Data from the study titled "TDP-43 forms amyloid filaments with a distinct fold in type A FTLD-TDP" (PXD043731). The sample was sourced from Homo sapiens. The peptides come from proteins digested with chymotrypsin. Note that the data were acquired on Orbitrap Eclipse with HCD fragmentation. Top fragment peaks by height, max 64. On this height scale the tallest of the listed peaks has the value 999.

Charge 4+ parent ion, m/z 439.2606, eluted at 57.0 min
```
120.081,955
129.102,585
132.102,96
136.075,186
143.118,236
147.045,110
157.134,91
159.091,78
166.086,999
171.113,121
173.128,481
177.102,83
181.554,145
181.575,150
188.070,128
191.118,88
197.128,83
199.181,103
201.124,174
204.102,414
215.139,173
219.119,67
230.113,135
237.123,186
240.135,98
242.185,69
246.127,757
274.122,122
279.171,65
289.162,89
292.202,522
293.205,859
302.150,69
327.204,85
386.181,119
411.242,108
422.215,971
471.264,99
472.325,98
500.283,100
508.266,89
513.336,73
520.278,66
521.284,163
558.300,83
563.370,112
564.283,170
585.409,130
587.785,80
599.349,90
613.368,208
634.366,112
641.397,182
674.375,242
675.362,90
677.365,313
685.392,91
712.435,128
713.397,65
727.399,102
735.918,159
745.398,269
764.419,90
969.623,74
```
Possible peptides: {"LAVEEDKQQKIARLL": "high"}
Modified residues: none | Backbone bonds with an ion: 5 of 14 | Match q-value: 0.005 | Source protein: Calcium homeostasis endoplasmic reticulum protein (CHERP, Q8IWX8) | Protein positions: 250-264 | Species: Homo sapiens | Order not shown by the fragments: L1-V3, E4-K7, Q8-K10, A12-L14
Peak assignments:
- 132.102: y1
- 472.325: y4
- 585.409: y5
- 293.205: y5 2+
- 969.623: y8
- 735.918: y12 2+
- 727.399: y12-NH3 2+
- 157.134: a2